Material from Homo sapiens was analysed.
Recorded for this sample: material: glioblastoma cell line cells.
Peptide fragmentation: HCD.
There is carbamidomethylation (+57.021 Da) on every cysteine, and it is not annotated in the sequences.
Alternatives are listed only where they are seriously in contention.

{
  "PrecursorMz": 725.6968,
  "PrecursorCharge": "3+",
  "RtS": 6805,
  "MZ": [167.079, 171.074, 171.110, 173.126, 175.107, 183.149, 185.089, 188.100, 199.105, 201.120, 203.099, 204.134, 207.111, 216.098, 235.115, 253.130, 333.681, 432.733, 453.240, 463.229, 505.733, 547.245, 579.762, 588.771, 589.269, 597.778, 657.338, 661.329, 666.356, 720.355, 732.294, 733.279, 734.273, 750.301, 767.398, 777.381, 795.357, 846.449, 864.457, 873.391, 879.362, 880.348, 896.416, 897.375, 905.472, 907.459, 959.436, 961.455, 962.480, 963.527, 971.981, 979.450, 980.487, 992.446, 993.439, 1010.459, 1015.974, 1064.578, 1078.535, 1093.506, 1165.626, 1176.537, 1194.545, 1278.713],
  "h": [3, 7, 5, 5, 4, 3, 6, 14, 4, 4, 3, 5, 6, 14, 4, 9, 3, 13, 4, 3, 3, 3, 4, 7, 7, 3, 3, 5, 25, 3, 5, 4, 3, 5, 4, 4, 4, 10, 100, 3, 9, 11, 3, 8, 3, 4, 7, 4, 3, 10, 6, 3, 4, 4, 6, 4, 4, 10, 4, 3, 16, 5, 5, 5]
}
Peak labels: y2 at 204.134; y6 at 666.356; y6(2+) at 333.681; y7 at 767.398; y8 at 864.457; y8(2+) at 432.733; y9 at 963.527; y10 at 1064.578; y11 at 1165.626; y12 at 1278.713; y18(2+) at 980.487; b2 at 216.098; b7 at 750.301; b8 at 897.375; b9 at 1010.459; y8-H2O at 846.449; y18-NH3(2+) at 971.981; b7-H2O at 732.294; b7-NH3 at 733.279; b8-H2O at 879.362; b8-NH3 at 880.348; b9-H2O at 992.446; b9-NH3 at 993.439; b10-H2O at 1093.506; b11-H2O at 1194.545; a2 at 188.100; PHLD internal at 463.229; PTPHLD internal at 661.329
First choice: NTN[Deamidated]GSQFFITTVPTPHLDGK 90%; or NTNGSQ[Deamidated]FFITTVPTPHLDGK 5%
Chemical formula: C97H147N25O32
Error: +1.9 ppm
Explained intensity: 67%
Protein match: Peptidyl-prolyl cis-trans isomerase D (PPID, Q08752)
Taxon: Homo sapiens
Observed mass: 2174.069 Da